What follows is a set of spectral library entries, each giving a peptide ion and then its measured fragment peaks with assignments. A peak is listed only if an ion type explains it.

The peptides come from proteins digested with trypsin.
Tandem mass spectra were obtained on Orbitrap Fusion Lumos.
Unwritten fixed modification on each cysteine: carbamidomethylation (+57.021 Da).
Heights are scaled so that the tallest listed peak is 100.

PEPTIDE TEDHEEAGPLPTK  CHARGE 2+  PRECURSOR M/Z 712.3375
102.055 6 Imm-E
110.071 21 Imm-H
129.102 18 y1-H2O
130.086 14 y1-NH3
147.113 34 y1
171.112 6 internal-PT-CO
199.107 14 internal-PT
203.103 10 a2
225.098 5 internal-DH-CO
230.150 5 y2-H2O
231.097 6 b2
248.160 20 y2
253.092 10 internal-DH
267.109 6 internal-HE
327.202 11 y3-H2O
345.212 100 y3
382.136 5 internal-EDH
455.190 17 a4
483.184 16 b4
511.174 5 internal-EDHE
555.352 5 y5
584.229 8 a5
612.223 30 b5
612.369 9 y6
683.409 10 y7
741.265 19 b6
794.289 6 b7-H2O
812.297 23 b7
812.448 10 y8
851.310 6 b8-H2O
869.323 33 b8
923.474 5 y9-H2O
941.494 19 y9
966.373 9 b9
1051.462 19 a10
1061.451 8 b10-H2O
1078.547 27 y10
1079.463 37 b10
1193.580 21 y11
P(correct): 0.99

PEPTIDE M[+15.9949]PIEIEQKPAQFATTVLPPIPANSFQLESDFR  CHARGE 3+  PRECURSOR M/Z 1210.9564
120.081 2 Imm-F
169.096 1 internal-PA
181.097 2 b2-CH4SO
183.149 3 internal-PI-CO
195.113 2 internal-PP
211.144 3 internal-PI
217.100 1 a2
243.133 1 internal-IE
245.095 5 b2
294.181 2 b3-CH4SO
297.155 6 internal-PAQ
308.197 8 internal-LPP
322.187 18 y2
340.183 2 internal-PIE
358.178 8 b3
423.223 3 b4-CH4SO
444.224 1 internal-PAQF
453.273 2 internal-PIEI
487.219 7 b4
515.260 2 internal-PAQFA
524.245 2 y4
536.305 2 b5-CH4SO
600.305 5 b5
665.350 2 b6-CH4SO
729.350 4 b6
750.380 3 b13++
766.374 2 y6
793.409 4 b7-CH4SO
857.410 4 b7
894.436 1 y7
921.503 2 b8-CH4SO
985.501 3 b8
1041.499 1 y8
1128.532 2 y9
1313.616 1 y11
1410.662 30 y12
1582.784 2 b14-H2O
1620.800 10 y14
1683.844 8 b15-H2O
1700.816 2 y15-NH3
1717.850 100 y15
1830.929 5 y16
P(correct): 0.99

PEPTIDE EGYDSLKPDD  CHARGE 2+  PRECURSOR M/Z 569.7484
102.055 6 a1
134.044 4 y1
136.075 100 Imm-Y
159.076 4 a2
169.061 10 b2-H2O
185.092 6 internal-PD-CO
187.071 7 b2
203.066 6 internal-DS
213.087 12 internal-PD
226.155 5 internal-KP
242.186 7 internal-LK
279.097 8 internal-YD
332.122 11 b3-H2O
346.124 52 y3
348.119 5 internal-YDS-H2O
366.129 5 internal-YDS
447.150 9 b4-H2O
456.209 4 y4-H2O
474.219 32 y4
534.180 15 b5-H2O
587.296 7 y5
674.332 20 y6
771.351 7 y7-H2O
789.361 24 y7
P(correct): 0.99